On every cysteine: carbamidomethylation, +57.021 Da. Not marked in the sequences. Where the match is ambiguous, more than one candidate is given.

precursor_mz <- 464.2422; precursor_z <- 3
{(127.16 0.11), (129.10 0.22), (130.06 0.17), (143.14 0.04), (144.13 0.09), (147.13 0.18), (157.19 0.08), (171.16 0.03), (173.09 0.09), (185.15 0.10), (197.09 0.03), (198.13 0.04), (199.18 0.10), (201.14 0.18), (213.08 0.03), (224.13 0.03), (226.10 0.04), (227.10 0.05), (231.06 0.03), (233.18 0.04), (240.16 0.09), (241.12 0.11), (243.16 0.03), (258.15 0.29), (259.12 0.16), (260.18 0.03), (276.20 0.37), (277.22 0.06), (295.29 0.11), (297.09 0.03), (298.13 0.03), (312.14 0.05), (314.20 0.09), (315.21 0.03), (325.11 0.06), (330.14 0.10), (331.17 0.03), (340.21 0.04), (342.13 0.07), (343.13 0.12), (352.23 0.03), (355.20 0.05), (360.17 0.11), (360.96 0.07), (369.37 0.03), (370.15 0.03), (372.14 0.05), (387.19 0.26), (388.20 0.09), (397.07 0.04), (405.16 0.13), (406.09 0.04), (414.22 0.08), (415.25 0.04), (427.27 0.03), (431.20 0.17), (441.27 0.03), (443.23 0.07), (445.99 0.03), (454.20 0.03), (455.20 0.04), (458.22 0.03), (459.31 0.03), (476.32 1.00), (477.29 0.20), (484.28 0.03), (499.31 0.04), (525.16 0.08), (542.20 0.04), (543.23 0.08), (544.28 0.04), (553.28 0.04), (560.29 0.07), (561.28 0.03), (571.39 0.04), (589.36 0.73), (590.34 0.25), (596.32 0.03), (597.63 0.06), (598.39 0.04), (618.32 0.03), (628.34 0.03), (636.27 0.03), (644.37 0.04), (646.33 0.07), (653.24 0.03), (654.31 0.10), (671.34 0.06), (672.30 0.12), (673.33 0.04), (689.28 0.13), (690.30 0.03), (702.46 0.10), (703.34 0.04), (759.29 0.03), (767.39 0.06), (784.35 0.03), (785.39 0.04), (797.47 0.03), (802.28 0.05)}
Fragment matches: 147.13 is y1 +K; 276.20 is y2 +E; 560.29 is b5; 129.10 is y1-H2O; 258.15 is y2-H2O; 561.28 is b5 M+1
Match: AT[Phospho]GHIKVITGGEK
How sure: 60%
Lower-ranked matches: ATGHIKVIT[Phospho]GGEK (confidence 35%)
Too few site-determining ions to place the modification firmly.

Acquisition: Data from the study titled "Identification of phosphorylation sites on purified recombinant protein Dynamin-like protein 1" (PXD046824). Source organism: Homo sapiens. Recorded for this sample: material: purified recombinant Drp1 protein; extract: in-gel trypsin digest. Run on Orbitrap Fusion. Fragments were measured at unit resolution, so match them within 0.5 m/z.